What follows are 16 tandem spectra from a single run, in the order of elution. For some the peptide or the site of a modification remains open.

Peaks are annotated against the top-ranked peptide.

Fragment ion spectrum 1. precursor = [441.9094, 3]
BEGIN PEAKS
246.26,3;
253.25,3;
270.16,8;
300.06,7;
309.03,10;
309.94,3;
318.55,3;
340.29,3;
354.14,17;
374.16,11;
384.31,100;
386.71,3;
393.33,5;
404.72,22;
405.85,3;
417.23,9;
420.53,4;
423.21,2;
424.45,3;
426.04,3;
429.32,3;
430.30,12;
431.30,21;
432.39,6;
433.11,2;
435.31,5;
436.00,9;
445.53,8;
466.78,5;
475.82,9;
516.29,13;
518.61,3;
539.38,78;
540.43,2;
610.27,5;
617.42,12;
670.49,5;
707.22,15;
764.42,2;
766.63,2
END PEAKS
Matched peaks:
ion	m/z
y2	246.26
y3	374.16
y5	516.29
y6	617.42
y6++	309.03
y8++	393.33
b2	270.16
b4	424.45
b5	539.38
b7	707.22
b7++	354.14
b8++	404.72
b10++	475.82
y8-H2O++	384.31
b2-NH3	253.25
b9-H2O++	431.30
p-H2O+++	436.00
b5 M+1	540.43
ID: LRPGDPATAAQAR - very high, 99%
Error: +0.7 ppm; Bonds covered: 7 of 12

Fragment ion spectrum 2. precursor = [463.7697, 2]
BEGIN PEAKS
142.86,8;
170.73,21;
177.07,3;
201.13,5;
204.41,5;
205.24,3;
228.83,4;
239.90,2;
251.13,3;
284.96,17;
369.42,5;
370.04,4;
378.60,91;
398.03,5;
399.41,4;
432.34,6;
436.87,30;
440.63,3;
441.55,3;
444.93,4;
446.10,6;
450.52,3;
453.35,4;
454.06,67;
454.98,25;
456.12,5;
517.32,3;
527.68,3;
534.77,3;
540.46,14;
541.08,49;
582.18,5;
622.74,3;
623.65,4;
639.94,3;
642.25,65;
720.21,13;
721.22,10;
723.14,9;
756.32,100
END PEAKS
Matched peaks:
ion	m/z
y6	642.25
y7	756.32
y7++	378.60
b2	170.73
b3	284.96
b7	723.14
a2	142.86
ID: GINPEIVGK - moderate, 80%

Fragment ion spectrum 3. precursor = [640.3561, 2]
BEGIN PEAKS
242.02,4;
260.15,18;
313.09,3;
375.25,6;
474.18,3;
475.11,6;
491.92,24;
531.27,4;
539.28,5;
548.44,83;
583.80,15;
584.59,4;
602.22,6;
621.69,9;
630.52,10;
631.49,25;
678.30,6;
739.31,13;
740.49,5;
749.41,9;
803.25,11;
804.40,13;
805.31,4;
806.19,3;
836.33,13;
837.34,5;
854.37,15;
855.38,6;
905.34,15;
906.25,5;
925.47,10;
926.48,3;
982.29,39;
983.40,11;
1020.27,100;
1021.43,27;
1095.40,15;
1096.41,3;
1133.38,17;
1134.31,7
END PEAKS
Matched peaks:
ion	m/z
y2	260.15
y3	375.25
y4	474.18
y5	531.27
y6	602.22
y7	739.31
y8	854.37
y9	925.47
y10	982.29
y10++	491.92
y11	1095.40
y11++	548.44
y12++	583.80
b7	678.30
b8	749.41
b10	905.34
b11	1020.27
b12	1133.38
y2-H2O	242.02
y8-H2O	836.33
y11-H2O++	539.28
p-H2O++	631.49
y7 M+1	740.49
y8 M+1	855.38
b10 M+1	906.25
y9 M+1	926.48
y10 M+1	983.40
b11 M+1	1021.43
y11 M+1	1096.41
b12 M+1	1134.31
ID: IAIGADHAGVDLK - very high, 99%
Error: +3.5 ppm; Bonds covered: 12 of 12

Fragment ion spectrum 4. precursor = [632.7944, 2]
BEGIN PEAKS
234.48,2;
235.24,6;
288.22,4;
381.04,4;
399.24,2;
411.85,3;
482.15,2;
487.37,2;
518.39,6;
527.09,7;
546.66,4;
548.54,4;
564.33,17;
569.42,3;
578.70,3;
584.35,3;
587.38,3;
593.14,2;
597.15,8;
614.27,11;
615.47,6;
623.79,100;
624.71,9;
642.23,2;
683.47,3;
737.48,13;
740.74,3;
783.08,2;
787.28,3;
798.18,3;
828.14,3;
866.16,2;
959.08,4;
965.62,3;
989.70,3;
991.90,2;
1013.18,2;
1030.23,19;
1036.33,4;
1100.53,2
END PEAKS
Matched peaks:
ion	m/z
y3	381.04
y5	642.23
y7	828.14
y8	959.08
y9	1030.23
y10++	564.33
b8-H2O	866.16
p-H2O++	623.79
ID: HPAMADFNFSK - very high, 99%
Error: +2.8 ppm; Bonds covered: 6 of 10

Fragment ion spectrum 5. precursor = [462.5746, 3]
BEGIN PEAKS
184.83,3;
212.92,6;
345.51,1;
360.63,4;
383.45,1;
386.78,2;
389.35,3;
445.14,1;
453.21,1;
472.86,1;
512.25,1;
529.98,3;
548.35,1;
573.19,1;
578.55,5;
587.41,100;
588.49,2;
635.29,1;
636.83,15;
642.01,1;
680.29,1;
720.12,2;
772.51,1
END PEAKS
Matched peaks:
ion	m/z
y6++	386.78
y9++	529.98
y10++	587.41
y11++	636.83
ID: LVDNGDFLEVHK - very high, 99%
Error: +2.4 ppm; Bonds covered: 4 of 11

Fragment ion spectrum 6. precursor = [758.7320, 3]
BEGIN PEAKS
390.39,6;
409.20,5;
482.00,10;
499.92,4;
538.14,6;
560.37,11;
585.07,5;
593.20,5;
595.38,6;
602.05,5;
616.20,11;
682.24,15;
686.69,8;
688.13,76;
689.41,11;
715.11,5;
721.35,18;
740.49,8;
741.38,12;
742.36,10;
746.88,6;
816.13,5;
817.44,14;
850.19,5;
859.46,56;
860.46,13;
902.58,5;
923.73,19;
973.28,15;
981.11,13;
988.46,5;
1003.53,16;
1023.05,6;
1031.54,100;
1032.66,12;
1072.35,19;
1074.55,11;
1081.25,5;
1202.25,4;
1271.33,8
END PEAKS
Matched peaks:
ion	m/z
y5	560.37
y6	689.41
y7	817.44
y7++	409.20
y8	1003.53
y9	1074.55
y10++	602.05
y12++	686.69
y14++	816.13
y15++	859.46
y16++	923.73
y16+++	616.20
y17++	981.11
y18++	1031.54
y18+++	688.13
y19++	1081.25
b8	902.58
y19+++ or b13-NH3++	721.35
ID: IVTDKSEEAVQAWQEAVSKR - very high, 99%
Error: +4.0 ppm; Bonds covered: 13 of 19

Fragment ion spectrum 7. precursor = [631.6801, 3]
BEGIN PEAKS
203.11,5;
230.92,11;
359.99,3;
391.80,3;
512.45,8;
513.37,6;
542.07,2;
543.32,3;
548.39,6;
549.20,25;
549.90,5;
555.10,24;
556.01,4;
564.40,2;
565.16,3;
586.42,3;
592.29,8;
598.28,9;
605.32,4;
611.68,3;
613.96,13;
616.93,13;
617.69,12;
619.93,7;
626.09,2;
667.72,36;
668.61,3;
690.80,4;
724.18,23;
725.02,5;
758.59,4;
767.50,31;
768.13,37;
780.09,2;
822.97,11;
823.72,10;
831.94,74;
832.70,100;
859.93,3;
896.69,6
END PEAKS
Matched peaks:
ion	m/z
y6++	391.80
y9++	548.39
y10++	616.93
y11++	667.72
y12++	724.18
y13++	767.50
y14++	831.94
y14+++	555.10
y15++	896.69
y15+++	598.28
b2	230.92
b12++	690.80
b15++	859.93
y14-H2O++	822.97
y14-H2O+++	549.20
a2	203.11
ID: TEESLTHAIERIPQLR - very high, 99%
Error: +3.6 ppm; Bonds covered: 10 of 15

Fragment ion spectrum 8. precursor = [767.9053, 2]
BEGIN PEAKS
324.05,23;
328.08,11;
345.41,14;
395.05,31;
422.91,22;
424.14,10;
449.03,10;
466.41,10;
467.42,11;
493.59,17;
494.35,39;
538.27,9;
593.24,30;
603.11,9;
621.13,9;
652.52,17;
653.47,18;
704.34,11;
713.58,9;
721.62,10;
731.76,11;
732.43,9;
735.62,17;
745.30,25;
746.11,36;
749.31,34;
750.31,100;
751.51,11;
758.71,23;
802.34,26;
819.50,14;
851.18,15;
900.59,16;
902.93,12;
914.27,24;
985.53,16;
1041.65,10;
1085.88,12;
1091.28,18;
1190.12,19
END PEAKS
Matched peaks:
ion	m/z
y8	914.27
y9	985.53
b6	621.13
b10	1091.28
y3-NH3	328.08
b6-H2O	603.11
y7-NH3 or b7-H2O	750.31
p-H2O++	758.71
ID: FGDTEAM[Oxidation]PLLVAVR - high, 90%
Error: +6.5 ppm; Bonds covered: 3 of 13

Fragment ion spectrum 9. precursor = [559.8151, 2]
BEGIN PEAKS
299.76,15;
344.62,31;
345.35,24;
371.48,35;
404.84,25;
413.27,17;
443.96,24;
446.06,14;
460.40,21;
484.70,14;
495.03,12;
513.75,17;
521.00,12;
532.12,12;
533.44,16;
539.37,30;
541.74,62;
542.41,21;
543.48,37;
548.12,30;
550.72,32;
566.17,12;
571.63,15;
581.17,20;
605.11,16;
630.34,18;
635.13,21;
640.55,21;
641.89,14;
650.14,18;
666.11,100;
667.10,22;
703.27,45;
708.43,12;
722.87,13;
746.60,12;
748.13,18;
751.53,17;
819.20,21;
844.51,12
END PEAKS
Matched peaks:
ion	m/z
y7	819.20
b5	548.12
b6	635.13
b7	748.13
p-H2O++	550.72
ID: GEITFSLPVR - high, 90%
Error: +2.2 ppm; Bonds covered: 4 of 9

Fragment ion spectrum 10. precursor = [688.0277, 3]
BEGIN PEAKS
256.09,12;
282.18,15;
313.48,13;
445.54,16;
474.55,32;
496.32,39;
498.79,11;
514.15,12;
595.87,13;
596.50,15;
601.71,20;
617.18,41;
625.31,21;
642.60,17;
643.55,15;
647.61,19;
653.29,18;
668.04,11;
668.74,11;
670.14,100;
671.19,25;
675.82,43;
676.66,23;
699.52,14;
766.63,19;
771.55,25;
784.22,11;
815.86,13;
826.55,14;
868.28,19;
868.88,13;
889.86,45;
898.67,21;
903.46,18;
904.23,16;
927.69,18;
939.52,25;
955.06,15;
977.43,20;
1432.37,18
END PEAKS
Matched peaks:
ion	m/z
y8++	474.55
y15++	868.28
y17++	939.52
b3	256.09
y11-NH3++ or y11-H2O++	675.82
ID: AIAAGITPIFC[Carbamidomethyl]IGETKDER - low, 60%

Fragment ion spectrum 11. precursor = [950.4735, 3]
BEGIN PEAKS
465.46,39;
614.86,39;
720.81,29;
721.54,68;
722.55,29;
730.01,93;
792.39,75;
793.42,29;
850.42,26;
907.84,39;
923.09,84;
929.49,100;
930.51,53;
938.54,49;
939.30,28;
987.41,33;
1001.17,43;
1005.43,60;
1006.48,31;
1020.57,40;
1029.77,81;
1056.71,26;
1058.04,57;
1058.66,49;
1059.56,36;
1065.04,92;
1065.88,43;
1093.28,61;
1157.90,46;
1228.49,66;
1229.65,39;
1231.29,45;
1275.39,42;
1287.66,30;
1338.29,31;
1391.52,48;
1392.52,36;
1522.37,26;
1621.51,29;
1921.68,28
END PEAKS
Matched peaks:
ion	m/z
y6	721.54
y7	792.39
y8	929.49
y8++	465.46
y9	1058.66
y11	1228.49
y11++	614.86
y13++	730.01
y17++	923.09
y18++	1001.17
y19++	1058.04
y20++	1093.28
y21++	1157.90
y22++	1231.29
y23+++	850.42
y25+++	907.84
b9	1005.43
b13	1391.52
b14	1522.37
b15	1621.51
b19++	1029.77
b20++	1065.04
b24++	1287.66
b25++	1338.29
y13-H2O++	720.81
b9-H2O	987.41
b19-H2O++	1020.57
y6 M+1	722.55
y7 M+1	793.42
y8 M+1	930.51
b9 M+1	1006.48
y9 M+1	1059.56
y11 M+1	1229.65
b13 M+1	1392.52
ID: ETASFEALRPSSDMVGLEHAFNLATR - very high, 99%
Error: +6.1 ppm; Bonds covered: 17 of 25

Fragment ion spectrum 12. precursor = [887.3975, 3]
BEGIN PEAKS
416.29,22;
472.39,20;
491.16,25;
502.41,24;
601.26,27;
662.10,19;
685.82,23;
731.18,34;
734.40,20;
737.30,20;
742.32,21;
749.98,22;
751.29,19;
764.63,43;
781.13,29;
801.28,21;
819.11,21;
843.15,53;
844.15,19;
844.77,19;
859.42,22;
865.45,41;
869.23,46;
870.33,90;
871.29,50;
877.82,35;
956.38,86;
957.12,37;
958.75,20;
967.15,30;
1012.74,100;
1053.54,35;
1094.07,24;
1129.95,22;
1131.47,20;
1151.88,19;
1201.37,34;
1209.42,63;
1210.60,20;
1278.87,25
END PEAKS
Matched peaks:
ion	m/z
y10	1131.47
y11+++	416.29
y14++	819.11
y17++	956.38
y18++	1012.74
y20++	1151.88
y21++	1209.42
y22+++	844.77
b14++ or y21-NH3+++	801.28
ID: ELDDYLMSGQMMDAAQAMHALYR - high, 90%
Error: +6.3 ppm; Bonds covered: 8 of 22

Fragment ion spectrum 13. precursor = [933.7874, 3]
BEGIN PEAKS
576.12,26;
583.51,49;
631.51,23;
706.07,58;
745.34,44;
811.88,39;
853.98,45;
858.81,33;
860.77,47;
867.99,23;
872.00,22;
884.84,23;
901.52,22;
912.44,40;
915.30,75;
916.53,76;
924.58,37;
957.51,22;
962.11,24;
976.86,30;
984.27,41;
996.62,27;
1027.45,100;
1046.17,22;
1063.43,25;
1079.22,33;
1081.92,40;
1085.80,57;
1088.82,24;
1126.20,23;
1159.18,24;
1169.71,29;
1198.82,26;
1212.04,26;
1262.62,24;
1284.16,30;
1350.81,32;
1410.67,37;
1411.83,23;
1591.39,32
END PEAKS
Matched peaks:
ion	m/z
y5	631.51
y6	745.34
y8	957.51
b8	984.27
b23++	1262.62
y10-H2O	1169.71
ID: EAFYNPYVAAGMGQITEVINPEETR - high, 90%
Error: +6.5 ppm; Bonds covered: 5 of 24

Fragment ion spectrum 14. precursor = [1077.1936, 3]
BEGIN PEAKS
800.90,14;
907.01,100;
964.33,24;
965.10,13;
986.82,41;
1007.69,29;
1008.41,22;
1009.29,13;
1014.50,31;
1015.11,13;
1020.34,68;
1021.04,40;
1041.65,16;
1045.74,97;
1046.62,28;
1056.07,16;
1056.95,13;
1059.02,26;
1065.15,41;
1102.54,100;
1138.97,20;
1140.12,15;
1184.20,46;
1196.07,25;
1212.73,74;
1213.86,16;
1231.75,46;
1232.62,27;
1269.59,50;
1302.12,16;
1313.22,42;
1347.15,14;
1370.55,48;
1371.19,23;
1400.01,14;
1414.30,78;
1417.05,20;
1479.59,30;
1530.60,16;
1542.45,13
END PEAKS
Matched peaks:
ion	m/z
y14++	800.90
y16++	907.01
y17++	964.33
y18++	1045.74
y19++	1102.54
y20++	1184.20
y21++	1212.73
y22++	1269.59
y23++	1313.22
y24++	1370.55
y25++	1414.30
y26++	1479.59
y26+++	986.82
y27++	1530.60
b28++	1542.45
b10-H2O	1008.41
b10-H2O M+1	1009.29
ID: AVTMSDSNGYIYDPDGISPEKLAWVMELK - very high, 99%
Error: +7.1 ppm; Bonds covered: 14 of 28

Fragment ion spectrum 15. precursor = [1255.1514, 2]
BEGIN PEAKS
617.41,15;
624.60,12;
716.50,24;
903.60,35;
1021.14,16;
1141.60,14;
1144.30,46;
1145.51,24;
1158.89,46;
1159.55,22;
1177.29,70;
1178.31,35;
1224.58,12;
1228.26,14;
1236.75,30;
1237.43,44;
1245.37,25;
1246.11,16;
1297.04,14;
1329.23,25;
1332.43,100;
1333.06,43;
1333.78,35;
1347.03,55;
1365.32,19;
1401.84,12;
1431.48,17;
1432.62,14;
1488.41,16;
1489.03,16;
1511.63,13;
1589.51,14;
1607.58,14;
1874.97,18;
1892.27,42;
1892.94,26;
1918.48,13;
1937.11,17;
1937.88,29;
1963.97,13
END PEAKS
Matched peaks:
ion	m/z
y10	1144.30
y11	1245.37
y12	1332.43
y13	1431.48
y14	1488.41
y15	1589.51
b10	1021.14
b12	1177.29
b14	1365.32
b19	1892.94
b20	1963.97
y11-NH3	1228.26
p-H2O++	1246.11
b12 M+1	1178.31
y13 M+1	1432.62
ID: TTGTLVSMETGVSTPFALVALEER - high, 90%
Error: +4.0 ppm; Bonds covered: 8 of 23

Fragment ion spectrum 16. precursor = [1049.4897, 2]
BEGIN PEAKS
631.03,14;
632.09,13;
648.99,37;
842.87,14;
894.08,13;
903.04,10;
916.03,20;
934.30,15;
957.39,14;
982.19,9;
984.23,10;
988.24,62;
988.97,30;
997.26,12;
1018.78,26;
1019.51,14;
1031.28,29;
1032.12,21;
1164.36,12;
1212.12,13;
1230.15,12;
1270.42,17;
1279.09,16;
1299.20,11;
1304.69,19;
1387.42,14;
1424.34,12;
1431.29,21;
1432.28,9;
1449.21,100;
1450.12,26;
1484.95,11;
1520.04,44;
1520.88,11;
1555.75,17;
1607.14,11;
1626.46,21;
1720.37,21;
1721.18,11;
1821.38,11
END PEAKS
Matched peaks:
ion	m/z
y7	648.99
y10	934.30
y14	1424.34
y16	1626.46
b11	1164.36
b12	1279.09
b14	1449.21
b17	1720.37
b18	1821.38
y7-H2O	631.03
b14-H2O	1431.29
b14-H2O M+1	1432.28
b14 M+1	1450.12
b17 M+1	1721.18
ID: TSSPVAMDDLFDAVASLTGSN - high, 90%
Error: +3.6 ppm; Bonds covered: 7 of 20

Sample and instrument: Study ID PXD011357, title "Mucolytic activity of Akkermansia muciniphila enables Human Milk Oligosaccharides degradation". Sample origin: Akkermansia muciniphila ATCC BAA-835. Sample conditions: strain: Muc T (ATCC BAA-835); material: cells; genotype: wild type; medium: basal medium with 0.5% purified mucin; time: 15 h. Digested with trypsin. Acquisition details: instrument LTQ Orbitrap, fragmentation CID. Fragment tolerance: 0.5 m/z.